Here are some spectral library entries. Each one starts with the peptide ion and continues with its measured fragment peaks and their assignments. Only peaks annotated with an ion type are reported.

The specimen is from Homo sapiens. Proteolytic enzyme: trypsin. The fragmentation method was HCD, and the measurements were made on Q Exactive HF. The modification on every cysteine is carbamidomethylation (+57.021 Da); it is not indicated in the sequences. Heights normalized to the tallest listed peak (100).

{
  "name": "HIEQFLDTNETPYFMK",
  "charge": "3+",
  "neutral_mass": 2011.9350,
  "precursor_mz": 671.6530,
  "peakList": {"101.071": [7, "imm. Q"], "110.072": [38, "imm. H"], "120.081": [100, "imm. F"], "129.103": [11, "y1-H2O+"], "130.086": [7, "y1-NH3+"], "136.076": [20, "imm. Y"], "147.113": [27, "y1+"], "201.123": [7, "internal LD-CO"], "216.098": [9, "internal TN"], "223.156": [34, "a2+"], "229.119": [7, "internal LD"], "244.093": [7, "internal NE"], "251.150": [29, "b2+"], "261.123": [23, "y2-NH3+"], "278.155": [7, "y2+"], "362.181": [7, "b3-H2O+"], "408.191": [8, "y3-NH3+"], "425.221": [26, "y3+"], "508.252": [35, "b4+"], "627.328": [10, "a5+"], "655.320": [48, "b5+"], "685.338": [35, "y5+"], "786.386": [12, "y6+"], "883.429": [7, "b7+"]}
}
Certainty: 99%